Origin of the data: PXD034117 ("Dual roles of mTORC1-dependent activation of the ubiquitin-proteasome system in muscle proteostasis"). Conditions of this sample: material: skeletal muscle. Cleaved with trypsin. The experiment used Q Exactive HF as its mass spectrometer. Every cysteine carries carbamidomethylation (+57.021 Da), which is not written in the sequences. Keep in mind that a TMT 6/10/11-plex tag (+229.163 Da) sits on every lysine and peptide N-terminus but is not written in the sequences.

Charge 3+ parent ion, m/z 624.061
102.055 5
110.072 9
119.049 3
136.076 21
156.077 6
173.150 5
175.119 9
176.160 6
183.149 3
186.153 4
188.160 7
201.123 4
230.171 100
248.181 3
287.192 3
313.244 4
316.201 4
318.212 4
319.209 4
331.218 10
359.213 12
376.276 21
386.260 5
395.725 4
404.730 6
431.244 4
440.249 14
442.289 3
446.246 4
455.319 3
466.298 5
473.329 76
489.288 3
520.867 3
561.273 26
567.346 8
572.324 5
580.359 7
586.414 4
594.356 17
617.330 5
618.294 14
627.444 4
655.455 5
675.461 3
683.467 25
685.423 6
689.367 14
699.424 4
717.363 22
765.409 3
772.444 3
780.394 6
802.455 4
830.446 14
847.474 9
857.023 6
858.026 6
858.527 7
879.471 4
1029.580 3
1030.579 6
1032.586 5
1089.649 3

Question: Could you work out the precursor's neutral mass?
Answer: Taking the proton mass 1.00728 off the m/z and then multiplying by 3 gives 1869.161 Da.

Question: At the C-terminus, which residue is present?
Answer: K = lysine.

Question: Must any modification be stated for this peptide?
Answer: No modification to report.

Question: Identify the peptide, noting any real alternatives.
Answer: ESDGVLKPLPK
How sure: 0.99
Other contenders: none

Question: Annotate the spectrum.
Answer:
  102.06 imm(E)
  230.17 cleaved tag
  331.22 a(1)
  359.21 b(1)
  376.28 y(1)
  446.25 b(2)
  455.32 y(2)-H2O
  473.33 y(2)
  520.87 y(5)++
  561.27 b(3)
  586.41 y(3)
  594.36 b(7)++
  618.29 b(4)
  627.44 int GVLK
  655.46 y(8)++
  683.47 y(4)
  689.37 a(5)
  699.42 b(9)++
  717.36 b(5)
  802.46 a(6)
  830.45 b(6)

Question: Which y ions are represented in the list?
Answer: y1, y2, y3, y4, y5 and y8.

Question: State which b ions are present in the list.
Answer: b1, b2, b3, b4, b5, b6, b7 and b9.